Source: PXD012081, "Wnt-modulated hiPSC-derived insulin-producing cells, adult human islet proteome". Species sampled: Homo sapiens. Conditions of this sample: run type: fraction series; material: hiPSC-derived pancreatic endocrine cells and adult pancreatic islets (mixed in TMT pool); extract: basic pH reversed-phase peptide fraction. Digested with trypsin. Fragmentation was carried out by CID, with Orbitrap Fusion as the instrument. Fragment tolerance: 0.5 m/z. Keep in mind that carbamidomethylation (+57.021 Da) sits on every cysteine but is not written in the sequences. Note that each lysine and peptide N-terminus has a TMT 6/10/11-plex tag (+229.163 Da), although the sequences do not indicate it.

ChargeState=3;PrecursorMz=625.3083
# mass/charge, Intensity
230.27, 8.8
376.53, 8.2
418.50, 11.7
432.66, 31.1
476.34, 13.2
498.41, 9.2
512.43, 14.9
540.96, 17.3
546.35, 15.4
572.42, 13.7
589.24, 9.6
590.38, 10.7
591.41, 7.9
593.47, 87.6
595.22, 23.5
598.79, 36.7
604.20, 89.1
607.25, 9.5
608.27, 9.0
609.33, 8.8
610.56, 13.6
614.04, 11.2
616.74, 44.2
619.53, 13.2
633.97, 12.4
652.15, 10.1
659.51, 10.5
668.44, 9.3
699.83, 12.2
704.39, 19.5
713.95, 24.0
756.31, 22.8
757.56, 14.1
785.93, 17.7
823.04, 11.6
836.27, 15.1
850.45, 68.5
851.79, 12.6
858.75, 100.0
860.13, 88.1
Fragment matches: b3++ +KFE 432.66; b4++ +C 512.43; b5++ +G 540.96; b6++ +W 633.97; b7++ +C 713.95; b8++ +S 757.56; b9++ +G 785.93; b10++ +E 850.45; precursor-H2O+++ 619.53
First choice: KFECGWCSGER (0.99)
Chemical formula: C75[13C]8H126N20[15N]2O23S2
Calculated monoisotopic mass: 1872.9017 Da
Explained intensity: 22%
Bonds covered: 8 of 10
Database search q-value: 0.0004
Organism: Homo sapiens
Residues whose order the peaks leave open: K1-E3